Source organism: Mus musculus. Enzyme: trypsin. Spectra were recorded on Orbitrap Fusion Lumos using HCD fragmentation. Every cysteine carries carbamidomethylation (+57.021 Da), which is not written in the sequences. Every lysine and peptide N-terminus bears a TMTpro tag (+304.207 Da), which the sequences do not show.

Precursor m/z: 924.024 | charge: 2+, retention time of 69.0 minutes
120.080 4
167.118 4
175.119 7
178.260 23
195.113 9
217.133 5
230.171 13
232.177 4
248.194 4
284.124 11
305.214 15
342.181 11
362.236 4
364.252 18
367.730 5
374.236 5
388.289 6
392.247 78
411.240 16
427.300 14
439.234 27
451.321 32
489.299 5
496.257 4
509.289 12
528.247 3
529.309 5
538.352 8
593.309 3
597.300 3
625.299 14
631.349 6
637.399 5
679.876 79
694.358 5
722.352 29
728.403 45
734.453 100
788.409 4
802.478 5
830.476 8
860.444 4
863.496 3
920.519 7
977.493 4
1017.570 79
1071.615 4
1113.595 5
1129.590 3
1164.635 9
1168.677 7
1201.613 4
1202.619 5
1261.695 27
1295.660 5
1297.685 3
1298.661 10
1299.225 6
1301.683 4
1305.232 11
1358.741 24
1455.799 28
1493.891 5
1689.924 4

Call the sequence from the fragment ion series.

The precursor sits at m/z 924.024 with charge 2+, so the neutral mass is 1846.033 Da.

y-ion series, C-terminus onward, starting at 19.018 (water plus a proton):
y1 451.321: +432.303 = K(+304.21)
y2 637.399: +186.078 = W
y3 734.453: +97.054 = P
y4 863.496: +129.043 = E
y5 920.519: +57.023 = G
y6 1017.570: +97.051 = P
y7 1164.635: +147.065 = F
y8 1261.695: +97.060 = P
y9 1358.741: +97.046 = P
y10 1455.799: +97.058 = P
Delta mass, final y ion to intact peptide (MH+): 391.24 = S with the terminal +304.21

From a start of one proton (1.007), the b ions read from the N-terminal end:
b1 392.247: +391.240 = S with the terminal +304.21
b2 489.299: +97.052 = P
b(n) 830.476: +341.177 = residues not identified by this step
b(n) 1113.595: +283.119 = a gap, perhaps P + W
Step from the final b ion to the whole peptide (MH+ - H2O): 715.44 = residues not identified by this step

The matched sequence, SPPPFPGEPWK, has a theoretical mass of 1846.027 Da.

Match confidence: near certain, 99%
Peak identities: Imm-F at 120.080, internal-PP-CO at 167.118, internal-PP at 195.113, internal-PGE at 284.124, whole tag at 305.214, internal-PPF at 342.181, a1 at 364.252, b1 at 392.247, internal-PPPF at 439.234, y1 at 451.321, b2 at 489.299, internal-PPFPG at 496.257, y6++ at 509.289, internal-PFPGE at 528.247, internal-PPPFPG at 593.309, internal-PPFPGE at 625.299, y8++ at 631.349, y2 at 637.399, y9++ at 679.876, y10++ at 728.403, y3 at 734.453, a5 at 802.478, b5 at 830.476, y4 at 863.496, y5 at 920.519, y6 at 1017.570, b8 at 1113.595, y7 at 1164.635, y8 at 1261.695, y9 at 1358.741, y10 at 1455.799